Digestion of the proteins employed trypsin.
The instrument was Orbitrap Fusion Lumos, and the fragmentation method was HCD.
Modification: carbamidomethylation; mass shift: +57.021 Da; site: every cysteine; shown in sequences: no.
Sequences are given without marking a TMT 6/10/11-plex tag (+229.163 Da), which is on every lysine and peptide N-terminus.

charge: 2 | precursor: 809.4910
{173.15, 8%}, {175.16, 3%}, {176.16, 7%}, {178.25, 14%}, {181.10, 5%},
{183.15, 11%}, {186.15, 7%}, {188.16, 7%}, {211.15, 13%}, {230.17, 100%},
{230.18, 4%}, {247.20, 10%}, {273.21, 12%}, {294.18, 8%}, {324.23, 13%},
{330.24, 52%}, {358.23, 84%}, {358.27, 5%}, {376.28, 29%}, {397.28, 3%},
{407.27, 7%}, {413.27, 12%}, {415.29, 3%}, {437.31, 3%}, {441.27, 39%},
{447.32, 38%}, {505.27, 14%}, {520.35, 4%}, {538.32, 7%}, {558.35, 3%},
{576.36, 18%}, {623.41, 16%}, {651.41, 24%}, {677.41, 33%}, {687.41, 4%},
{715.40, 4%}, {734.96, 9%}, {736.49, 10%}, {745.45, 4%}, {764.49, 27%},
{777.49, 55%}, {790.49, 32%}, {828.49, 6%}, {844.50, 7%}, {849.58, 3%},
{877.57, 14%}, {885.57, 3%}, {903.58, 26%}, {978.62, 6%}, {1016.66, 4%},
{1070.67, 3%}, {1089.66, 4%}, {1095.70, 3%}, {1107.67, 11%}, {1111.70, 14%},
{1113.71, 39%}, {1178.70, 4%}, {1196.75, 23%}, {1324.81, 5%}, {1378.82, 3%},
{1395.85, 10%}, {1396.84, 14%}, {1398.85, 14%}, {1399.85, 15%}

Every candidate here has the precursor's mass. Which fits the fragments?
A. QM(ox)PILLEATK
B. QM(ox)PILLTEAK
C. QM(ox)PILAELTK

Best fit: B
Compare the matched b and y ions: 10 for A, 12 for B and 9 for C.

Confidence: 99%
What each peak is: 230.17 tag ion, 324.23 int. PIL, 330.24 a1, 358.23 b1, 358.27 y1-H2O, 376.28 y1, 437.31 int. PILL, 441.27 b2-CH4SO, 447.32 y2, 505.27 b2, 538.32 b3-CH4SO, 558.35 y3-H2O, 576.36 y3, 651.41 b4-CH4SO, 677.41 y4, 687.41 a4, 715.40 b4, 764.49 b5-CH4SO, 777.49 precursor-CH4SO^2+, 790.49 y5, 828.49 b5, 877.57 b6-CH4SO, 885.57 y6-H2O, 903.58 y6, 978.62 b7-CH4SO, 1016.66 y7, 1095.70 y8-H2O, 1107.67 b8-CH4SO, 1113.71 y8, 1178.70 b9-CH4SO, 1196.75 y9-CH4SO